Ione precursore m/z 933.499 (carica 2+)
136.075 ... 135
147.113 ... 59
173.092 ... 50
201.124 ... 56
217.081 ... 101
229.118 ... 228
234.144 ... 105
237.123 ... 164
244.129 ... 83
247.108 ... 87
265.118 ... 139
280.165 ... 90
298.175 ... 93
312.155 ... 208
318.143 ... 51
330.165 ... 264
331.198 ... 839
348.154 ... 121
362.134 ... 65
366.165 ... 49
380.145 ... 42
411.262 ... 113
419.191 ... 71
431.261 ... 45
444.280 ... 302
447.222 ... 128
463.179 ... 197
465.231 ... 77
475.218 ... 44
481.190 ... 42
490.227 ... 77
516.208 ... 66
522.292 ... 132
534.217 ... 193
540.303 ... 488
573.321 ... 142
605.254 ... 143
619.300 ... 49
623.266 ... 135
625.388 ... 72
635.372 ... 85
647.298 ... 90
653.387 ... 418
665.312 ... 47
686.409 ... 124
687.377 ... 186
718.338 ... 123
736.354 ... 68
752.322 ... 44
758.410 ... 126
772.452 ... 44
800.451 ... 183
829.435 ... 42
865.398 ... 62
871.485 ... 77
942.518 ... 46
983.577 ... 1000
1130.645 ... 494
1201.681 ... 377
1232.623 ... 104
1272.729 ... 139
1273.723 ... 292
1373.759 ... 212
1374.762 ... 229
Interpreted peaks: 147.11 y1, 234.14 y2, 331.20 y3, 444.28 y4, 573.32 y5, 686.41 y6, 983.58 y9, 1130.65 y10, 1201.68 y11, 1272.73 y12, 1373.76 y13, 687.38 y13^2+, 229.12 b2, 330.17 b3, 665.31 b6, 736.35 b7, 312.16 b3-18, 475.22 b4-18, 647.30 b6-18, 718.34 b7-18, 865.40 b8-18, 201.12 a2, 173.09 internal TA, 217.08 internal DT, 237.12 internal TY-28, 244.13 internal TAA, 247.11 internal TY-18, 265.12 internal TY, 280.17 internal PTV-18, 298.18 internal PTV, 348.15 internal TYT-18, 362.13 internal DTY-18, 366.17 internal TYT, 380.15 internal DTY, 411.26 internal PTVL, 481.19 internal DTYT, 540.30 internal PTVLE, 653.39 internal PTVLEI, 136.08 Imm-Y, 1374.76 y13 iso1
Likeliest peptide: IDTYTAAFPTVLEIPSK
Estimated confidence: 0.99
Modifications: none; Chemical formula: C87H136N18O27; Theoretical neutral mass: 1864.9822 Da; Explained intensity: 76%; Backbone bonds with an ion: 13 of 16; Protein match: V-type proton ATPase subunit F (SMACR_01757, A0A8S9A406); Protein positions: 87-103; Protein's organism: Sordaria macrospora; Neutral mass: 1864.983 Da

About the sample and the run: Sample origin: Sordaria macrospora. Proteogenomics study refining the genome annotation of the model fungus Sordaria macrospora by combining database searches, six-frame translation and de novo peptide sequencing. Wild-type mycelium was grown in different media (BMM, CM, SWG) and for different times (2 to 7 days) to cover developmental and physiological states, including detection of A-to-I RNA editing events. Experimental condition: strain: R19027 (wild type); genotype: wild type; genome: PRJNA391581; material: mycelium; time: 7 days; medium: BMM liquid medium; method: trypsin digestion, pH 8. Proteins were digested with trypsin.